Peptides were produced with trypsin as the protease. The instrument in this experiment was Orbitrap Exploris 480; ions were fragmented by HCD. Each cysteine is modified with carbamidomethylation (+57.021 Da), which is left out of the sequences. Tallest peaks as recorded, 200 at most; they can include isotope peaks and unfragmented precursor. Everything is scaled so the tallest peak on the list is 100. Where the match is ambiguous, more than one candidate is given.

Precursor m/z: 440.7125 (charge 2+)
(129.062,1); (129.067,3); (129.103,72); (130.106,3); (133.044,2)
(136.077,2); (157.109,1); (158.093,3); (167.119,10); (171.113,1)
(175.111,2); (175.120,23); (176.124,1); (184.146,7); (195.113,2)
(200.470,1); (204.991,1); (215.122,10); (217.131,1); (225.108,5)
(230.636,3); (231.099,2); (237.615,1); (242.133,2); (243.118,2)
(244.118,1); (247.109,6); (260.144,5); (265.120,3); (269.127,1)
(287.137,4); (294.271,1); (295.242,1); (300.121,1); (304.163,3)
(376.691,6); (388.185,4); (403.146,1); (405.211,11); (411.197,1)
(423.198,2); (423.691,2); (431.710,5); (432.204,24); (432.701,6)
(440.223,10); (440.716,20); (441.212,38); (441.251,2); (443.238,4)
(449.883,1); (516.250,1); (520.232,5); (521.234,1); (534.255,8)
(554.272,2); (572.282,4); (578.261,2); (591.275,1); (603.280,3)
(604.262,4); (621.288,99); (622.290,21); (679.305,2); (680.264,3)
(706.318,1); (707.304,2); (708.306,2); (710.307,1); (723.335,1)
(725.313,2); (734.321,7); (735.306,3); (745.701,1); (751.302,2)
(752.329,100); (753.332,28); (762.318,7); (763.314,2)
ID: KMSETER (prob. 0.99)
Molecular formula: C34H61N11O14S; Calculated monoisotopic mass: 879.4120 Da; Precursor mass error: -1.8 ppm; Explained intensity: 60%; Backbone bonds with an ion: 6 of 6; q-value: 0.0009; Measured neutral mass: 879.410 Da; Residues the ladder does not order: none
Peak labels: 752.329 [y6], 621.288 [y5], 753.332 [y6+i], 432.204 [precursor-17(2+)], 175.120 [y1], 622.290 [y5+i], 440.716 [precursor(2+)], 405.211 [y3], 534.255 [y4], 734.321 [y6-18], 431.710 [precursor-18(2+)], 260.144 [b2], 287.137 [y2-17], 388.185 [y3-17], 604.262 [y5-17], 158.093 [y1-17], 603.280 [y5-18], 735.306 [y6-17], 304.163 [y2], 243.118 [b2-17], 231.099 [int ET], 242.133 [b2-18], 176.124 [y1+i], 706.318 [b6], 516.250 [y4-18], 157.109 [y1-18]